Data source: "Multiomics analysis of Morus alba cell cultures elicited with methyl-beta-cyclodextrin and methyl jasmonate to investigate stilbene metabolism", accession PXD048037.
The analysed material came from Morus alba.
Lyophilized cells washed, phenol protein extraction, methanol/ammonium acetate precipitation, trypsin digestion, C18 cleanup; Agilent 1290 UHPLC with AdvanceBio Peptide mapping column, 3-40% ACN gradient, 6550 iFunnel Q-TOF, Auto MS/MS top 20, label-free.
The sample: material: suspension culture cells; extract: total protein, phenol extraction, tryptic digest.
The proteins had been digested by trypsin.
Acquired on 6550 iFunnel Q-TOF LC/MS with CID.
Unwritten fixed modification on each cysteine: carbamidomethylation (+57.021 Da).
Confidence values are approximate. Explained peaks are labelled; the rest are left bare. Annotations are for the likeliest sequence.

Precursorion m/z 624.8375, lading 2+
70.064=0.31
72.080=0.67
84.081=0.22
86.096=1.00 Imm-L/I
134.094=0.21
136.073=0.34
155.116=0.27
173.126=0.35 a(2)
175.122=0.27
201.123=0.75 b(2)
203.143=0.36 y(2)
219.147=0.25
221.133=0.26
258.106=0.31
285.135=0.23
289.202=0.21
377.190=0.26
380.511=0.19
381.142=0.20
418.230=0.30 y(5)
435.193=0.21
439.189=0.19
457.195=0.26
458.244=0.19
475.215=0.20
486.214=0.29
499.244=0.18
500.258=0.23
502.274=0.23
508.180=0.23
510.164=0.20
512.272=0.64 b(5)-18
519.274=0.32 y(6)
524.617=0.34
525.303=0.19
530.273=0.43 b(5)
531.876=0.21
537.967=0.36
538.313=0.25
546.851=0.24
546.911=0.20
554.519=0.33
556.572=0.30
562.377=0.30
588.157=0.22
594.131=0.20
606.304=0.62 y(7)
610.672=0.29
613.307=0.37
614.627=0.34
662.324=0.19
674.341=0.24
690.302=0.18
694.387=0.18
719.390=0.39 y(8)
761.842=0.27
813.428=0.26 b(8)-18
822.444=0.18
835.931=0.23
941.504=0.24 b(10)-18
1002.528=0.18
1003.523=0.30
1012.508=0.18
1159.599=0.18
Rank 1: SIDTILSTAGSAL
Estimated confidence: very high, 99%
Modifications: none; Formula: C53H93N13O21; Precursor mass error: -0.4 ppm; Share of listed intensity explained: 30%; Protein match: VWFA domain-containing protein (L484_023908, W9R5A0); Position in protein: 512-524; Measured neutral mass: 1247.660 Da; Residues whose order the peaks leave open: S1-I2, D3-I5, A9-S11, A12-L13